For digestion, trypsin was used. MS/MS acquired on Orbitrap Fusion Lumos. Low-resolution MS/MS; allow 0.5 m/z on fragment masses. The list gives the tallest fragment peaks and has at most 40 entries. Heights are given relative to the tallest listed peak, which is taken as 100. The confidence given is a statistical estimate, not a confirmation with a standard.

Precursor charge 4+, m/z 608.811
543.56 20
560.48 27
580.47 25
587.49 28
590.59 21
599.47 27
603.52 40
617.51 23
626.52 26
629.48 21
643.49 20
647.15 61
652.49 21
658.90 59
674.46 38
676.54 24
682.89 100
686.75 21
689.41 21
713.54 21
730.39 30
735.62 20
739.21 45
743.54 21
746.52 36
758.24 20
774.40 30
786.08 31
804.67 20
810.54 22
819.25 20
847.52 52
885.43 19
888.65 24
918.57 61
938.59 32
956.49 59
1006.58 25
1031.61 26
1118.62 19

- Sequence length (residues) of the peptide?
  23 residues long.

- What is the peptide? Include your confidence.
  1. FKTFGC[Carbamidomethyl]GSAIASSSLATEWVKGK (confidence 0.99)

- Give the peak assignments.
  617.51  y5
746.52  y6 +E
847.52  y7 +T
918.57  y8 +A
1031.61  y9 +L
1118.62  y10 +S
603.52  y11²⁺ +S
647.15  y12²⁺ +S
739.21  y14²⁺ +IA
774.40  y15²⁺ +A
885.43  b8
956.49  b9 +A
758.24  b15²⁺
599.47  y5-H2O

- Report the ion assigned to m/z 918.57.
  m/z: 918.57 | Ion: y8 | Description: the last 8 residues (ATEWVKGK), charge 1+

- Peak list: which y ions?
  y5, y6, y7, y8, y9, y10, y11, y12, y14 and y15.